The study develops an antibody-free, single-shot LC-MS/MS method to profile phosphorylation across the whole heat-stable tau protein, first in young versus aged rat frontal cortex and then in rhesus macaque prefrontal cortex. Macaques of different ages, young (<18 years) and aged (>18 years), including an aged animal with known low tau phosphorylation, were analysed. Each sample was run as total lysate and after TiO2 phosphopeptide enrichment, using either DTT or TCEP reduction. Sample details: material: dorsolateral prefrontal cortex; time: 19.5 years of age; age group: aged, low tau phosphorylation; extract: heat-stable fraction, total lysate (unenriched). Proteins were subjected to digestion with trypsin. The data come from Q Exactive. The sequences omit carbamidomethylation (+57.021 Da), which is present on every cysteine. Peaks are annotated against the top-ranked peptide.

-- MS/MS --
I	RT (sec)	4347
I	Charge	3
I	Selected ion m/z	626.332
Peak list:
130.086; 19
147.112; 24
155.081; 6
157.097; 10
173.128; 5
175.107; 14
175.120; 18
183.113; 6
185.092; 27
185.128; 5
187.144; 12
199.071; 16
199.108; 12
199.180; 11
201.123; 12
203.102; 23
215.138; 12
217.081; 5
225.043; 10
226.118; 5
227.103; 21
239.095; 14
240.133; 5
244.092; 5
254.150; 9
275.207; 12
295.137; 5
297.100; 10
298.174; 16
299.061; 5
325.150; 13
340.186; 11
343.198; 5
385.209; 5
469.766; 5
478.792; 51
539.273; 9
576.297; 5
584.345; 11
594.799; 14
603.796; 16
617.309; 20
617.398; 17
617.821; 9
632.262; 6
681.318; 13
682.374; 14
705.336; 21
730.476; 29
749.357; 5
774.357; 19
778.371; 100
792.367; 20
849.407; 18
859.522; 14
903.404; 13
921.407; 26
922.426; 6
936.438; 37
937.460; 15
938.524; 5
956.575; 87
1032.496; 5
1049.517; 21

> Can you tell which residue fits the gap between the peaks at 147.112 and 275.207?
For a gap of 128.095, the match is lysine (K), with residue mass 128.095.

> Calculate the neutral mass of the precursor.
1875.974 Da. Working: subtract the proton mass 1.00728 from the m/z, then multiply by 3.

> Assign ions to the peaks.
147.11 y1; 275.21 y2; 617.40 y5; 730.48 y6; 859.52 y7; 956.58 y8; 478.79 y8^2; 576.30 b6; 705.34 b7; 792.37 b8; 921.41 b9; 681.32 b13^2; 130.09 y1-NH3; 298.17 b3-NH3; 385.21 b4-NH3; 774.36 b8-H2O; 903.40 b9-H2O; 340.19 internal-PEL; 343.20 internal-LTQ; 682.37 internal-PELTQL

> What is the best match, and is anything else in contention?
KVSSSSESEPELTQLKK, 99%

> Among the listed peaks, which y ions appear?
y1, y2, y5, y6, y7 and y8.

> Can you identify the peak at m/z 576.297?
The peak at m/z 576.297 is assigned to b6, which represents the first 6 residues (KVSSSS), charge 1+.

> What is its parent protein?
Ankyrin 2 (ANK2, F7H4E8, Macaca mulatta), residues 2655 to 2671; number of other genes with the same peptide: 1.